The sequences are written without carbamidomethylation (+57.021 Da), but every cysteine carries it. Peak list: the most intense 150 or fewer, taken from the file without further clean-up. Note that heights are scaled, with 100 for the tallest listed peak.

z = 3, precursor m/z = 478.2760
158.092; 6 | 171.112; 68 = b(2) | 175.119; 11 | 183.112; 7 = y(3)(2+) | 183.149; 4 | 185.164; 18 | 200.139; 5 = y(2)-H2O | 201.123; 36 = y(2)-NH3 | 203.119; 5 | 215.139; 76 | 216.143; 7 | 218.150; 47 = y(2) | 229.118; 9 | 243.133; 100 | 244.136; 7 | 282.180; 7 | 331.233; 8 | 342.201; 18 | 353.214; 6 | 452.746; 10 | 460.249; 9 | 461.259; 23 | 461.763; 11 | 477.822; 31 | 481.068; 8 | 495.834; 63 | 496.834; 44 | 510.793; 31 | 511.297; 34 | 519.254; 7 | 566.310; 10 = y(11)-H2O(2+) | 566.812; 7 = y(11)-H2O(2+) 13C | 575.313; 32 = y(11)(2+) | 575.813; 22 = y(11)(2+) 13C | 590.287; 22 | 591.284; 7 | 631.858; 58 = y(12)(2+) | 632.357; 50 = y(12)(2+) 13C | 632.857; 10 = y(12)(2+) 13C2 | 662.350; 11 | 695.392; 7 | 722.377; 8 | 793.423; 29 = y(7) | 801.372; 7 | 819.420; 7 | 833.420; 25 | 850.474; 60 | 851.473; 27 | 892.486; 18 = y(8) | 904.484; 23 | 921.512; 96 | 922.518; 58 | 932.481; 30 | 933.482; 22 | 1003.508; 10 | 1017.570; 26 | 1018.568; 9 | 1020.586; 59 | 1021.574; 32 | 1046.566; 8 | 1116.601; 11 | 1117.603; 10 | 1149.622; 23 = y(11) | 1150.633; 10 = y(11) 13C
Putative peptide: LGLGSLVDLAEFAK [85%]
Elemental formula: C66H109N15O20
Precursor mass error: +6.2 ppm
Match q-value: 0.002
Source protein: Two-component response regulator RocA1 (rocA1, Q9HX68)
Protein positions: 190-203
Observed mass: 1431.806 Da
Residues whose order the peaks leave open: L1-G2, G4-L6, D8-E11, A13-K14

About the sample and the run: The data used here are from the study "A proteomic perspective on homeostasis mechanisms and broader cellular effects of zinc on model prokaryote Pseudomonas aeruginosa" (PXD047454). Organism(s): Pseudomonas aeruginosa PAO1. Sample conditions: material: cells; medium: M9 minimal medium; time: 16 h (mid-log phase). Protein digestion was performed with trypsin. Measured on Q Exactive.